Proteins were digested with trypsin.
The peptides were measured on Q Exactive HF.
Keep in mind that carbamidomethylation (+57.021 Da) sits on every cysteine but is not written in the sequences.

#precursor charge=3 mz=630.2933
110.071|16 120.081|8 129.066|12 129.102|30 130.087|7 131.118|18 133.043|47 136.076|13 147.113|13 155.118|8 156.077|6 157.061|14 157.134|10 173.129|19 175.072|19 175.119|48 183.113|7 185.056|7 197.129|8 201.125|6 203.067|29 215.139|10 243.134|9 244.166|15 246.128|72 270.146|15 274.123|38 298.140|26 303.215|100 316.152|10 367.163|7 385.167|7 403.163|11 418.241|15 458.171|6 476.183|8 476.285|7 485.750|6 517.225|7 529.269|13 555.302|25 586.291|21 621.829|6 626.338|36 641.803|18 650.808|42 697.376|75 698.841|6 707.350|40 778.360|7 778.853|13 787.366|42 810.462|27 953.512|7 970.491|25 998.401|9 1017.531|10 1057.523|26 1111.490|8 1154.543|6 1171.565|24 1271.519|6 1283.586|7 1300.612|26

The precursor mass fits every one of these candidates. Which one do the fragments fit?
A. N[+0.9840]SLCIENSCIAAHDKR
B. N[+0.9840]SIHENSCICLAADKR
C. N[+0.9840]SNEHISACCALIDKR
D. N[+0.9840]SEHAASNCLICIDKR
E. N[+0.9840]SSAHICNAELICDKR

N[+0.9840]SLCIENSCIAAHDKR, candidate A.

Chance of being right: 0.98
Explained peaks:
- 175.119: y1
- 303.215: y2
- 418.241: y3
- 555.302: y4
- 626.338: y5
- 697.376: y6
- 810.462: y7
- 970.491: y8
- 485.750: y8^2+
- 1057.523: y9
- 529.269: y9^2+
- 1171.565: y10
- 586.291: y10^2+
- 1300.612: y11
- 650.808: y11^2+
- 707.350: y12^2+
- 787.366: y13^2+
- 203.067: b2
- 316.152: b3
- 476.183: b4
- 1154.543: y10-NH3
- 1283.586: y11-NH3
- 641.803: y11-H2O^2+
- 698.841: y12-NH3^2+
- 778.360: y13-H2O^2+
- 778.853: y13-NH3^2+
- 185.056: b2-H2O
- 298.140: b3-H2O
- 458.171: b4-H2O
- 175.072: a2
- 173.129: internal SL-CO
- 183.113: internal SL-H2O
- 201.125: internal SL
- 215.139: internal IE-CO
- 243.134: internal IE
- 246.128: internal LC-CO
- 274.123: internal LC
- 403.163: internal CIE
- 110.071: immonium H
- 133.043: immonium C(cam)